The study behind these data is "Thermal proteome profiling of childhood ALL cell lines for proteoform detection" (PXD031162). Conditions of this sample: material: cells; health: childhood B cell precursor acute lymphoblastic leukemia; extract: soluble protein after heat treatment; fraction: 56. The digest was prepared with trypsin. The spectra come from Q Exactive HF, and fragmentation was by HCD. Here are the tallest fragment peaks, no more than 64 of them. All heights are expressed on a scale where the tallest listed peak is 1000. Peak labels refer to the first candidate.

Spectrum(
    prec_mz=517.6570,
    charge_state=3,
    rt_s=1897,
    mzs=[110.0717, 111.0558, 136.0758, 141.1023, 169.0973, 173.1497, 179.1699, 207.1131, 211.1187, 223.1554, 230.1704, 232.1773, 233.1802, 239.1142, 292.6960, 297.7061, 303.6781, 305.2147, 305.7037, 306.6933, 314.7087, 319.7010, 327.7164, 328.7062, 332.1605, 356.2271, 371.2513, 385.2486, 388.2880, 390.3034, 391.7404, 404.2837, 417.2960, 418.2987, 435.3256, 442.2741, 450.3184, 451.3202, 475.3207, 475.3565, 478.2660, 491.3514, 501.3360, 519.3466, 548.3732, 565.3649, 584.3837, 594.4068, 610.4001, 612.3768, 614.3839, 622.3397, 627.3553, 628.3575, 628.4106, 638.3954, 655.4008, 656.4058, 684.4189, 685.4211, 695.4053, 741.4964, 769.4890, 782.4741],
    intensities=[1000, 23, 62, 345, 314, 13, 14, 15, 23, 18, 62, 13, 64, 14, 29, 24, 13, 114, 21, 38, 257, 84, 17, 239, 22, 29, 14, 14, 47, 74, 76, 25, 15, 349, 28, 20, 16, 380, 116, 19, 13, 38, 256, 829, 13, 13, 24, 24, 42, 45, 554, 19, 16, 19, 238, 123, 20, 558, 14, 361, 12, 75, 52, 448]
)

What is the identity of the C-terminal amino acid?
Lysine, symbol K.

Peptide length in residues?
Length: 8 residues.

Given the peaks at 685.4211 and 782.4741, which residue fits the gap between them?
The interval measures 97.0530 and matches proline (P), residue mass 97.0528.

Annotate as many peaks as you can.
110.0717 (imm H), 136.0758 (imm Y), 141.1023 (internal-PA-CO), 169.0973 (internal-PA), 211.1187 (internal-TH-CO), 239.1142 (internal-TH), 305.2147 (cleaved tag), 319.7010 (b3-H2O 2+), 328.7062 (b3 2+), 332.1605 (internal-PAY), 385.2486 (b4 2+), 390.3034 (a1), 391.7404 (y4 2+), 418.2987 (b1), 451.3202 (y1), 491.3514 (a2), 501.3360 (b2-H2O), 519.3466 (b2), 614.3839 (y2), 628.4106 (a3), 638.3954 (b3-H2O), 656.4058 (b3), 685.4211 (y3), 741.4964 (a4), 769.4890 (b4), 782.4741 (y4)

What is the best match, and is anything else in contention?
[TMTpro]-LTHIPAYK[TMTpro], probability 0.99

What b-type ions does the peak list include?
b1, b2, b3 and b4.

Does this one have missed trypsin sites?
None present.